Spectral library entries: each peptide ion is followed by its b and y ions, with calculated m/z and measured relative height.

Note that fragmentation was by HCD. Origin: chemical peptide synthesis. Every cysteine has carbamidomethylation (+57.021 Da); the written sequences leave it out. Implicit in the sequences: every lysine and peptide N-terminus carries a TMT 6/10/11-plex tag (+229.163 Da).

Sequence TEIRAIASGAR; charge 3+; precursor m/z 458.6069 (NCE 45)
175.119 0.820 (y1)
303.178 0.120 (y3)
331.218 0.370 (b1)
365.226 0.260 (b4^2+)
390.210 0.280 (y4)
400.745 0.080 (b5^2+)
401.238 0.080 (y8^2+)
457.780 0.320 (y9^2+)
460.260 1.000 (b2)
461.247 0.830 (y5)
492.806 0.120 (b7^2+)
536.322 0.130 (b8^2+)
564.832 0.140 (b9^2+)
573.345 0.320 (b3)
574.331 0.380 (y6)
645.368 0.540 (y7)

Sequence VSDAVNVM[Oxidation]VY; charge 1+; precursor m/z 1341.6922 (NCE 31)
329.239 0.140 (b1)
416.271 0.070 (b2)
428.185 0.010 (y3)
531.298 0.660 (b3)
602.335 0.520 (b4)
701.403 0.570 (b5)
815.446 1.000 (b6)
914.514 0.710 (b7)
1061.550 0.210 (b8)
1160.618 0.100 (b9)

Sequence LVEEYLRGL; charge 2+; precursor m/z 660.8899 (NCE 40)
132.102 0.140 (y1)
189.123 0.070 (y2)
343.254 0.630 (b1)
345.224 0.080 (y3)
442.323 0.470 (b2)
458.309 0.070 (y4)
566.832 0.150 (b7^2+)
571.365 0.430 (b3)
595.343 0.060 (b8^2+)
621.372 0.280 (y5)
700.408 1.000 (b4)
750.414 0.270 (y6)
863.471 0.520 (b5)
879.457 0.150 (y7)
976.555 0.170 (b6)
978.525 0.440 (y8)